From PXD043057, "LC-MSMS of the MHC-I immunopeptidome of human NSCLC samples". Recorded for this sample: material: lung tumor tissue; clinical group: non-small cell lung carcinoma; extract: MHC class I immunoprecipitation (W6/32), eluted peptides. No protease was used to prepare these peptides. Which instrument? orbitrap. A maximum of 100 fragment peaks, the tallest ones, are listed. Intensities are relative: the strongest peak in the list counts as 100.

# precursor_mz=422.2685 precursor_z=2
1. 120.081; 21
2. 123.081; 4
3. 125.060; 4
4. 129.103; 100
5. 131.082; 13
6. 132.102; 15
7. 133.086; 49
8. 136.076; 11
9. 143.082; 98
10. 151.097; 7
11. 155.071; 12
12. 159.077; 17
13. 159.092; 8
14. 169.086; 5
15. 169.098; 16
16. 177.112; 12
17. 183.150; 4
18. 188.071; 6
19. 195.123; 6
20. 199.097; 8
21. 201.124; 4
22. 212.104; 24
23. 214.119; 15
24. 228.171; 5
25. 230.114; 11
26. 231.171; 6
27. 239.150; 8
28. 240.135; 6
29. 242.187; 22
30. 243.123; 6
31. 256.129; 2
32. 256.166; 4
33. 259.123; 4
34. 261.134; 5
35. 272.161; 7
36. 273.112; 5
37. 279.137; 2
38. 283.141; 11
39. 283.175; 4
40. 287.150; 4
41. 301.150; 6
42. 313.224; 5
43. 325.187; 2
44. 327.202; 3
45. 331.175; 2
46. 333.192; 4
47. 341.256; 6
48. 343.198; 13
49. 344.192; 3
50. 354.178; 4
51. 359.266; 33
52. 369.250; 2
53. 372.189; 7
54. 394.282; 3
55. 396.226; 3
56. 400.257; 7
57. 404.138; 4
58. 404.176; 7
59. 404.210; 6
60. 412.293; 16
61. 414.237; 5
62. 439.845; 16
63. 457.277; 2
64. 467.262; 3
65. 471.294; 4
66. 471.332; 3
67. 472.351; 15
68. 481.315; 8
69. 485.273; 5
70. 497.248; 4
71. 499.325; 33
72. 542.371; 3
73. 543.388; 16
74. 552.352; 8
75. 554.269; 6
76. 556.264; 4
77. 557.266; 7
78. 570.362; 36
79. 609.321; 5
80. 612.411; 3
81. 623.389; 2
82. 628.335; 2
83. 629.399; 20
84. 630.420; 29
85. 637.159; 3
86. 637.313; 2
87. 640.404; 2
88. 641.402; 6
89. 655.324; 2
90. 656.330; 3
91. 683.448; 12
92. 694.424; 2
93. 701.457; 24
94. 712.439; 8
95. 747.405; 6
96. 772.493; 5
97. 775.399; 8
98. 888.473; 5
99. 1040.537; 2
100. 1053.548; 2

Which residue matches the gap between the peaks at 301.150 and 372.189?
Spacing 71.039 -> alanine (A), residue mass 71.037.

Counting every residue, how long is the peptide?
Length: 9 residues.

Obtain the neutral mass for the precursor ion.
842.522 Da, calculated as (m/z − 1.00728) × 2.

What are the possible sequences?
{"AAASAIKVI": 0.99}

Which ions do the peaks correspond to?
b2 (143.082), y3 (359.266), y6 (630.420), y7 (701.457), int. AAS-H2O (212.104), int. AIKV (412.293), y5 (543.388), y4 (472.351), y1 (132.102), b3 (214.119), int. ASAI (343.198), y7-H2O (683.448), int. AAS (230.114), b4-H2O (283.141), b8 (712.439), int. SAIK (400.257), b5 (372.189), int. SAI (272.161), y3-H2O (341.256), b4 (301.150), y2 (231.171), y8 (772.493), int. AIK (313.224), b6 (485.273), b5-H2O (354.178), a5 (344.192), y6-H2O (612.411), b6-H2O (467.262), a6 (457.277), b8-H2O (694.424)

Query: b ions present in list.
b2, b3, b4, b5, b6 and b8.

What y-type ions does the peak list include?
y1, y2, y3, y4, y5, y6, y7 and y8.